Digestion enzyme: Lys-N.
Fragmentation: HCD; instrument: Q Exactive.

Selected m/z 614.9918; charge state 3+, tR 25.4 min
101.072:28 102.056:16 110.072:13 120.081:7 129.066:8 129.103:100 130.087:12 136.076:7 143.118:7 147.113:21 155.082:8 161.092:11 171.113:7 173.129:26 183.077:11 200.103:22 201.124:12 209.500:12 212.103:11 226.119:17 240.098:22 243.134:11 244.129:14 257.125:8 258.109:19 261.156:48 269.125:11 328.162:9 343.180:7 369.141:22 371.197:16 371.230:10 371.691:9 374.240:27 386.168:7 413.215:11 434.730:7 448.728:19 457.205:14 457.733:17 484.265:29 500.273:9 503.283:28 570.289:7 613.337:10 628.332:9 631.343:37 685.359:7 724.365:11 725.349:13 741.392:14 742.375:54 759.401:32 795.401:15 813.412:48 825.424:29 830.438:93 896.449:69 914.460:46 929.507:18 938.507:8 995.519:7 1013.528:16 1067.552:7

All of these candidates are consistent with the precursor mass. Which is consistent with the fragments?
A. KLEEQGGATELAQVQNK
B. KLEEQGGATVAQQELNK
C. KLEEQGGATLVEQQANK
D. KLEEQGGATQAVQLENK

The answer is B. Matched b and y ions by option: 13 for A, 19 for B, 13 for C and 15 for D.

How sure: 99%
Peak identities: 147.11 is y1 | 261.16 is y2 | 374.24 is y3 | 503.28 is y4 | 631.34 is y5 | 759.40 is y6 | 830.44 is y7 | 929.51 is y8 | 371.23 is b3 | 500.27 is b4 | 628.33 is b5 | 685.36 is b6 | 343.18 is b6^2 | 742.38 is b7 | 371.69 is b7^2 | 813.41 is b8 | 914.46 is b9 | 457.73 is b9^2 | 1013.53 is b10 | 129.10 is y1-18 | 130.09 is y1-17 | 244.13 is y2-17 | 613.34 is y5-18 | 741.39 is y6-18 | 371.20 is y6-18^2 | 724.37 is b7-18 | 725.35 is b7-17 | 795.40 is b8-18 | 896.45 is b9-18 | 448.73 is b9-18^2 | 995.52 is b10-18 | 129.07 is internal-GA | 143.12 is internal-VA-28 | 171.11 is internal-VA | 173.13 is internal-TV-28 | 200.10 is internal-AQ | 201.12 is internal-TV | 240.10 is internal-EQ-18 | 243.13 is internal-LE | 257.13 is internal-QQ | 258.11 is internal-EQ | 328.16 is internal-AQQ | 386.17 is internal-QQE | 457.21 is internal-AQQE | 101.07 is imm Q | 102.06 is imm E